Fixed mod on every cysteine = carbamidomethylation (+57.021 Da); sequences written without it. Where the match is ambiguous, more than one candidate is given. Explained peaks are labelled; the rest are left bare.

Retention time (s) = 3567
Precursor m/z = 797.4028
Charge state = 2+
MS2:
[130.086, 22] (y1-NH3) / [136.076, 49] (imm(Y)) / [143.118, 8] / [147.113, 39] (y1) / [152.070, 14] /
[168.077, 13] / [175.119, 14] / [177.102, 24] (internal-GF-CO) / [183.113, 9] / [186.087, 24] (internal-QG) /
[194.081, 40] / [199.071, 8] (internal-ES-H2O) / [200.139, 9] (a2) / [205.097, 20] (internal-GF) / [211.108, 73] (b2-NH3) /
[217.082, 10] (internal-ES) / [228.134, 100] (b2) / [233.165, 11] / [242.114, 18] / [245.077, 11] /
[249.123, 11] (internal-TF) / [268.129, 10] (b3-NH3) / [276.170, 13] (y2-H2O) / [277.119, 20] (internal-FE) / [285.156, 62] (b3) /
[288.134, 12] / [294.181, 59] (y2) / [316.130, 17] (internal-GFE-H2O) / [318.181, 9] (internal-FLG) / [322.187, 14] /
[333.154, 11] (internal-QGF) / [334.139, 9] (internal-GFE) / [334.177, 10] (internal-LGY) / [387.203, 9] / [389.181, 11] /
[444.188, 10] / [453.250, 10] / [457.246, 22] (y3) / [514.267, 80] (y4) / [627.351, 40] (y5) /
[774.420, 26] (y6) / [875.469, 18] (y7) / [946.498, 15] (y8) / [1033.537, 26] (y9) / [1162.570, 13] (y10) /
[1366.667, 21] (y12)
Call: VQGFESATFLGYFK
Estimated confidence: very strong, 99%
Chemical formula: C77H108N16O21
Error: +2.2 ppm
Bonds covered: 12 of 13
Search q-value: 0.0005
Measured neutral mass: 1592.791 Da
Peptide ends: one end was not made by the enzyme
Order taken from the database: V1-Q2

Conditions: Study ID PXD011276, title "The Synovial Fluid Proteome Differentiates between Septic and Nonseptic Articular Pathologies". The sample derives from Equus caballus. Experimental condition: material: synovial fluid; health: healthy; collection: post mortem, abattoir; extract: ProteoMiner low-abundance protein enrichment, on-bead tryptic digest. Cleaved with trypsin. Measurements were performed with Q Exactive as the instrument.